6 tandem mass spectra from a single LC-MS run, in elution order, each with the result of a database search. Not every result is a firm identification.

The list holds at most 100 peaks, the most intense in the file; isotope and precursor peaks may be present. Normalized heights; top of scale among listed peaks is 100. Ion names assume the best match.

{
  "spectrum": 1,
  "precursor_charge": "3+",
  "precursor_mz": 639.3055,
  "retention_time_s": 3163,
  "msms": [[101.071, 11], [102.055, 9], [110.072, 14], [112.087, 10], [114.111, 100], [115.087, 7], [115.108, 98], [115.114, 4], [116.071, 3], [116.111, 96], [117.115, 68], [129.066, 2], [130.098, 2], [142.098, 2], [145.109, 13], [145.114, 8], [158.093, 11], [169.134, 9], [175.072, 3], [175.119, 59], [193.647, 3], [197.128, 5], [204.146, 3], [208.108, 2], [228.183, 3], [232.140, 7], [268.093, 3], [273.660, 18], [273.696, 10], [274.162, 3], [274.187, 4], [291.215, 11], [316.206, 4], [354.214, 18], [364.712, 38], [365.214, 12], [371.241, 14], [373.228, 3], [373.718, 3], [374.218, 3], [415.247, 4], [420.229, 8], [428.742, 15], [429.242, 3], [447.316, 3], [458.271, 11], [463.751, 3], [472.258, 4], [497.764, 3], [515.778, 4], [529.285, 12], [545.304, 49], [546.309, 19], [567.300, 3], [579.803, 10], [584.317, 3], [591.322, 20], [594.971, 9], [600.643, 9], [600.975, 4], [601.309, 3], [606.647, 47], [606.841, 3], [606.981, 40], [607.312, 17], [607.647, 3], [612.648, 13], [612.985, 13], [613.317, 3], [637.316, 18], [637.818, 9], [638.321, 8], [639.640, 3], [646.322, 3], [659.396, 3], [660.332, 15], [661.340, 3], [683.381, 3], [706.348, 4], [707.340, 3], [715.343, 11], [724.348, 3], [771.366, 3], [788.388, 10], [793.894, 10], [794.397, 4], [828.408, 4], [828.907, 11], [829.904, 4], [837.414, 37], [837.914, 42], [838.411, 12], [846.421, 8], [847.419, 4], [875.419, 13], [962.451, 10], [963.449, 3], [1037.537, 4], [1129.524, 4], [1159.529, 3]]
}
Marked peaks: 101.071 imm(Q), 112.087 imm(R-17), 114.111 reporter, 115.108 reporter, 115.114 reporter, 116.111 reporter, 117.115 reporter, 145.109 cleaved tag, 158.093 y1-17, 169.134 internal PV-28, 175.072 internal SS, 175.119 y1, 197.128 internal PV, 204.146 a1, 232.140 b1, 273.660 b4^2, 274.162 b4^2 M+1, 274.187 y2, 354.214 y3-17, 364.712 b6-98^2, 365.214 b6-98^2 M+1, 371.241 y3, 428.742 b7-98^2, 429.242 b7-98^2 M+1, 458.271 y4, 472.258 b8-98^2, 515.778 b9-98^2, 529.285 b4-17, 545.304 y5, 546.309 y5 M+1, 579.803 b10-98^2, 606.647 prec-98^3, 606.981 prec-98^3 M+1, 607.312 prec-98^3 M+2, 607.647 prec-98^3 M+3, 637.316 b11-98^2, 637.818 b11-98^2 M+1, 638.321 b11-98^2 M+2, 659.396 b5, 660.332 y6, 661.340 y6 M+1, 724.348 b13-98^2, 771.366 y7-17, 788.388 y7, 793.894 y15-98^2, 794.397 y15-98^2 M+1, 875.419 y8, 962.451 y9, 963.449 y9 M+1, 1159.529 y11-98
Best candidate: (itraq4)-SSARLS(ph)QSSQDSSPVR (0.99)
Theoretical neutral mass: 1914.8918 Da
Bond coverage: 12 of 15
Stretches of unproven order: S2-R4, S6-Q7

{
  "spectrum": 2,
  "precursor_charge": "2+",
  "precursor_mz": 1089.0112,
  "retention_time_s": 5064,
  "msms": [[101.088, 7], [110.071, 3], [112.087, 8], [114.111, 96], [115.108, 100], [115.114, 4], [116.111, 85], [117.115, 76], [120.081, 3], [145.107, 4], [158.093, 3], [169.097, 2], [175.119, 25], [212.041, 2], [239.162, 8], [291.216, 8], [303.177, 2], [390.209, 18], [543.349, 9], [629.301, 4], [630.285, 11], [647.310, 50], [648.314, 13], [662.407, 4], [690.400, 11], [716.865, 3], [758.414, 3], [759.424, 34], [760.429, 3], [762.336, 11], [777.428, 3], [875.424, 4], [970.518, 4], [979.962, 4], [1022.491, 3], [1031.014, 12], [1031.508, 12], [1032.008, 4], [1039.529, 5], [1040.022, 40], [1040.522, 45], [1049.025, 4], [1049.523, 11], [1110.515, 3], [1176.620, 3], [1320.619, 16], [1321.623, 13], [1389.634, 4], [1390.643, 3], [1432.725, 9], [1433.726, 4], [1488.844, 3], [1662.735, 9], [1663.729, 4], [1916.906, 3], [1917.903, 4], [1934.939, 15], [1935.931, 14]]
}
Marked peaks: 112.087 imm(R-17), 114.111 reporter, 115.108 reporter, 115.114 reporter, 116.111 reporter, 117.115 reporter, 120.081 imm(F), 145.107 cleaved tag, 158.093 y1-17, 175.119 y1, 303.177 y2, 390.209 y3, 543.349 b3-18, 629.301 y5-18, 630.285 y5-17, 647.310 y5, 648.314 y5 M+1, 662.407 a4, 690.400 b4, 716.865 b11-98^2, 759.424 b5-98, 760.429 b5-98 M+1, 762.336 y6, 875.424 y7, 970.518 b7-98, 1022.491 y8, 1040.022 prec-98^2, 1040.522 prec-98^2 M+1, 1320.619 y11, 1321.623 y11 M+1, 1389.634 y12-98, 1390.643 y12-98 M+1, 1432.725 b11-98, 1433.726 b11-98 M+1, 1662.735 y15-98, 1663.729 y15-98 M+1
Best candidate: (itraq4)-K(itraq4)GSES(ph)PNSFLDQESQR (0.98)
Theoretical neutral mass: 2176.0041 Da
Bond coverage: 9 of 15
Stretches of unproven order: K1-E4, P6-S8, Q12-E13

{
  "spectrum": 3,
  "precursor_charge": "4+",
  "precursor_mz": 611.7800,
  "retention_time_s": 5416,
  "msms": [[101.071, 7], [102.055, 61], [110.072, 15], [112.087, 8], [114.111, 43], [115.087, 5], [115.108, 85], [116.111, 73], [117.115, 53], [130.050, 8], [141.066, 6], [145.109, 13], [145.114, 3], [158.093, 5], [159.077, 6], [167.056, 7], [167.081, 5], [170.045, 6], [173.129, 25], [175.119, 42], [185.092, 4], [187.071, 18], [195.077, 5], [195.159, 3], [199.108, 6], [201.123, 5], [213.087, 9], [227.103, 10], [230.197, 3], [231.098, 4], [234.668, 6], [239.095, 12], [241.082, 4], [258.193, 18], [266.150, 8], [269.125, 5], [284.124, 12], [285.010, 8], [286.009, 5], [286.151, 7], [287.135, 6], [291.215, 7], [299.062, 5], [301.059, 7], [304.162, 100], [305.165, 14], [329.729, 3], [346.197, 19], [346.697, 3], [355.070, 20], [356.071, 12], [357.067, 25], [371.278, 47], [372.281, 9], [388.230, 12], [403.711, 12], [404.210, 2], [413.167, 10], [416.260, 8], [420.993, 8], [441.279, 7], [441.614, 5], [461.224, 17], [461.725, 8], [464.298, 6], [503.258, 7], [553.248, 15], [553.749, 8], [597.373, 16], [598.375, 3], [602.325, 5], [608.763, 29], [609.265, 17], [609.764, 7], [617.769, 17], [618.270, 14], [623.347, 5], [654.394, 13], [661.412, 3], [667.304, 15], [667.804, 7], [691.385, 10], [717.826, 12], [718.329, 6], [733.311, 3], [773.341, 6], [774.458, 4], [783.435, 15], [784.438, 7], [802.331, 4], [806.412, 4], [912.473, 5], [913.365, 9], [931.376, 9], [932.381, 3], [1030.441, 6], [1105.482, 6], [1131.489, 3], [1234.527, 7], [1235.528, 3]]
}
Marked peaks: 102.055 imm(E), 112.087 imm(R-17), 114.111 reporter, 115.108 reporter, 116.111 reporter, 117.115 reporter, 145.109 cleaved tag, 158.093 y1-17, 159.077 internal EG-28, 173.129 internal TV-28, 175.119 y1, 187.071 internal EG, 199.108 internal PE-28, 201.123 internal TV, 213.087 internal ET-18, 227.103 internal PE, 230.197 a1, 231.098 internal ET, 258.193 b1, 284.124 internal PEG, 286.151 y2-18, 287.135 y2-17, 304.162 y2, 305.165 y2 M+1, 346.197 y4^2, 346.697 y4^2 M+1, 371.278 b2, 372.281 b2 M+1, 388.230 internal DK(itraq4), 403.711 y5^2, 404.210 y5^2 M+1, 413.167 internal PEGE, 461.224 y6^2, 461.725 y6^2 M+1, 503.258 internal DDK(itraq4), 553.248 y8-98^2, 553.749 y8-98^2 M+1, 597.373 b4, 598.375 b4 M+1, 617.769 y9-98^2, 618.270 y9-98^2 M+1, 654.394 b5, 667.304 y10-98^2, 667.804 y10-98^2 M+1, 691.385 y4, 717.826 y11-98^2, 718.329 y11-98^2 M+1, 783.435 b6, 784.438 b6 M+1, 806.412 y5, 912.473 b7, 1105.482 y8-98, 1234.527 y9-98, 1235.528 y9-98 M+1
Best candidate: (itraq4)-LLPEGEETVES(ph)DDDK(itraq4)DER (0.99)
Theoretical neutral mass: 2443.0883 Da
Bond coverage: 11 of 17
Stretches of unproven order: P3-E4, T8-D12, K15-D16

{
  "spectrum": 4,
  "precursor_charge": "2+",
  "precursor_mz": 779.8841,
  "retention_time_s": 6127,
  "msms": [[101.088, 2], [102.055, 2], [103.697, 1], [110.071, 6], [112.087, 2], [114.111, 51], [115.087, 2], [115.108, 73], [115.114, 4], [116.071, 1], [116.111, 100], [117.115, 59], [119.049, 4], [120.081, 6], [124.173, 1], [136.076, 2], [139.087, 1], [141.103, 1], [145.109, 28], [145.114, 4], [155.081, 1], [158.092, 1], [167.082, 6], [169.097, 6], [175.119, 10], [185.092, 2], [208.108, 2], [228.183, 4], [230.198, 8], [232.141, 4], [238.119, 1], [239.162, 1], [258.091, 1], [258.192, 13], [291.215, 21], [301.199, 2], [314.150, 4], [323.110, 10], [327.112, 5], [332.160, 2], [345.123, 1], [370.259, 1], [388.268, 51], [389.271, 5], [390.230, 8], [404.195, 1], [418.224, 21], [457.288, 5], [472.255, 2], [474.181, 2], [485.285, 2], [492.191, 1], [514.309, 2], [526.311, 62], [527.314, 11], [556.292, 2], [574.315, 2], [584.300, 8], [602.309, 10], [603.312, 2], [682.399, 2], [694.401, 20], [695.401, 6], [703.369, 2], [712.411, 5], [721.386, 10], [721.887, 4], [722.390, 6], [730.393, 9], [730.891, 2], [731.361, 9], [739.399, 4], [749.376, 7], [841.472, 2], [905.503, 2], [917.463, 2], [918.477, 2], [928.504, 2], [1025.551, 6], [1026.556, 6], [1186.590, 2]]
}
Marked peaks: 114.111 reporter, 115.108 reporter, 115.114 reporter, 116.111 reporter, 117.115 reporter, 120.081 imm(F), 141.103 internal PA-28, 145.109 cleaved tag, 167.082 internal PS-18, 169.097 internal PA, 185.092 internal PS, 230.198 a1, 258.091 internal C(cam)P, 258.192 b1, 291.215 y1, 314.150 internal PSF-18, 327.112 internal C(cam)PS-18, 332.160 internal PSF, 345.123 internal C(cam)PS, 370.259 y2-18, 388.268 y2, 389.271 y2 M+1, 390.230 a2, 418.224 b2, 457.288 y3-98, 492.191 internal C(cam)PSF, 574.315 a4, 584.300 b4-18, 602.309 b4, 603.312 b4 M+1, 712.411 y6-98, 721.386 a5, 722.390 a5 M+1, 731.361 b5-18, 749.376 b5, 917.463 b7
Best candidate: (itraq4)-LC(cam)PSFPASS(ph)PK(itraq4) (0.95)
Theoretical neutral mass: 1557.7506 Da
Bond coverage: 7 of 10
Stretches of unproven order: P3-S4, P6-A7, S8-S9

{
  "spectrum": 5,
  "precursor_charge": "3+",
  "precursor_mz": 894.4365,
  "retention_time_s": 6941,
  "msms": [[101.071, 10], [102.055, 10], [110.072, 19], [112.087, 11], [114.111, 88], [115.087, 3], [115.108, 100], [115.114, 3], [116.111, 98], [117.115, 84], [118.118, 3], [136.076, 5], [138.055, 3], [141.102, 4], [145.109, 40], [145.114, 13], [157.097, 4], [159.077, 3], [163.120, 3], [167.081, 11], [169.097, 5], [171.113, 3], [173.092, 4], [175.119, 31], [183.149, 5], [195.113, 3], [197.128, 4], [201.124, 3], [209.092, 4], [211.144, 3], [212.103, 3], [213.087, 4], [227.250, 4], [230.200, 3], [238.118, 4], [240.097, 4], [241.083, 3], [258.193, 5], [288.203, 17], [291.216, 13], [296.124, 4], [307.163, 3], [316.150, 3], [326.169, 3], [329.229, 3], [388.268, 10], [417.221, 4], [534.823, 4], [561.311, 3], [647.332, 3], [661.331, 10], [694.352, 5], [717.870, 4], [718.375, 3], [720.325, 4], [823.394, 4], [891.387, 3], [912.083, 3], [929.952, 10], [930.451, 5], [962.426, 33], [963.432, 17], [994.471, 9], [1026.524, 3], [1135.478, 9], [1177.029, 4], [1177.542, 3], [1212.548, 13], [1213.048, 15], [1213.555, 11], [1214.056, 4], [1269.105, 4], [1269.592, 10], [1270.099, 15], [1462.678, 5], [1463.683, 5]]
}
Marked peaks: 101.071 imm(Q), 102.055 imm(E), 112.087 imm(R-17), 114.111 reporter, 115.108 reporter, 115.114 reporter, 116.111 reporter, 117.115 reporter, 118.118 reporter M+1, 136.076 imm(Y), 145.109 cleaved tag, 175.119 y1, 230.200 a1, 258.193 b1, 329.229 b2, 417.221 y3, 561.311 b4-18, 661.331 b10^2, 694.352 b5, 717.870 b11^2, 718.375 b11^2 M+1, 720.325 y6, 823.394 b6, 891.387 y8, 929.952 y17^2, 930.451 y17^2 M+1, 962.426 y9, 963.432 y9 M+1, 994.471 y18^2, 1177.029 y21^2, 1212.548 y22^2, 1213.048 y22^2 M+1, 1213.555 y22^2 M+2, 1214.056 y22^2 M+3
Best candidate: (itraq4)-IAYSDEVRNELLGDAGNSSENQR (0.99)
Theoretical neutral mass: 2680.2810 Da
Bond coverage: 11 of 22
Stretches of unproven order: Y3-D5, V7-E10, L12-D14, G16-N17, S18-E20, N21-Q22

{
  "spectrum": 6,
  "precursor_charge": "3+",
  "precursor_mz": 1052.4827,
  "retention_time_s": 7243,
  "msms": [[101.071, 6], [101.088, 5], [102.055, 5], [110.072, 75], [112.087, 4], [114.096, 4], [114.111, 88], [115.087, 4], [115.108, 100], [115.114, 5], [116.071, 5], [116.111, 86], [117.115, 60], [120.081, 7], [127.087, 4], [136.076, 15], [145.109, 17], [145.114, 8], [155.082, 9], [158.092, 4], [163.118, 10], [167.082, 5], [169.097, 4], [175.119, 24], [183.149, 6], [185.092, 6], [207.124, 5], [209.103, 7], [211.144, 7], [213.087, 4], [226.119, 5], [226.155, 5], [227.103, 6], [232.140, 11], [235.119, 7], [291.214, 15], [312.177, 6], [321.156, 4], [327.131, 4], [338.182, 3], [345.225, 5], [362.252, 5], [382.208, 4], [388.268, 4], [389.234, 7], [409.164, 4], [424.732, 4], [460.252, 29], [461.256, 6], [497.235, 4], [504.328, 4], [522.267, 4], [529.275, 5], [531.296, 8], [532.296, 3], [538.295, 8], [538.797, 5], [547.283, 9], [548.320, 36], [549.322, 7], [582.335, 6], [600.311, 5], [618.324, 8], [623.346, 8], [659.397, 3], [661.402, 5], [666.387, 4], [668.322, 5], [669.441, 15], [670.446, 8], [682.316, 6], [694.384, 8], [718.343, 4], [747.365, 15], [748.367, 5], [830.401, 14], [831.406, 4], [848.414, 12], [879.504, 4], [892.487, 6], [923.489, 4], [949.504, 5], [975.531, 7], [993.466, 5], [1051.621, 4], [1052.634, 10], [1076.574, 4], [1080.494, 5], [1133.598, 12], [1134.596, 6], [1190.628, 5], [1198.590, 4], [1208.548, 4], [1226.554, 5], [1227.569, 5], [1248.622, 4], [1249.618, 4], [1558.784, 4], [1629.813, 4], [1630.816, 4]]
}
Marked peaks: nothing assigned
Best candidate: none found

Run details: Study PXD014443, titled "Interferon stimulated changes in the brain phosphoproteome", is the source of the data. Source organism: Mus musculus. Recorded for this sample: material: primary astrocytes; extract: singly phosphorylated peptides; fraction: 2. The digesting enzyme was trypsin. The instrument was Q Exactive.